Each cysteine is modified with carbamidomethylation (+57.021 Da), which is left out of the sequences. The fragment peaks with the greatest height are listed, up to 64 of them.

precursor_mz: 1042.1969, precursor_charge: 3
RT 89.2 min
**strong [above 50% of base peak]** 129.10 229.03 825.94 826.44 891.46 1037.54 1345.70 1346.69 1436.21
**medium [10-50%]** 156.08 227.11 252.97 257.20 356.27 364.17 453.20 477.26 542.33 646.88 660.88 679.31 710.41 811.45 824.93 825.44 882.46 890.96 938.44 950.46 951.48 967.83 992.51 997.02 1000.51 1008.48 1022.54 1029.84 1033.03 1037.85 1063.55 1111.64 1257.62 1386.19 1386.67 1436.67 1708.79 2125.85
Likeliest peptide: KKVADALTNAVAHVDDMPNALSALSDLHAH
Confidence in the match: 90%
Alternative assignments: none found
Elemental formula: C134H218N40O44S
Mass error: -2.6 ppm
Explained intensity: 36%
Neutral mass: 3123.569 Da
Order taken from the database: A4-D5, A6-V11, A12-D16, P18-A20, S22-L24, S25-D26
Peak annotations: y1 = 156.08, y2 = 227.11, y3 = 364.17, y4 = 477.26, y6 = 679.31, y9 = 950.46, y10 = 1063.55, y13 = 1345.70, b2 = 257.20, b2(2+) = 129.10, b3 = 356.27, b5 = 542.33, b11 = 1111.64, b16(2+) = 824.93, y13 M+1 = 1346.69

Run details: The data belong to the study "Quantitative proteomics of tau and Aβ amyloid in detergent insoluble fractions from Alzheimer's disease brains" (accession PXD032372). The sample comes from Homo sapiens. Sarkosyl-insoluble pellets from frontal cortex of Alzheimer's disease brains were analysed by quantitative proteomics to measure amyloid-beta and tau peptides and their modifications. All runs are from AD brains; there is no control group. The proteins were cleaved with Lys-N. Mass spectrometer: Orbitrap Eclipse. Fragmentation method: HCD.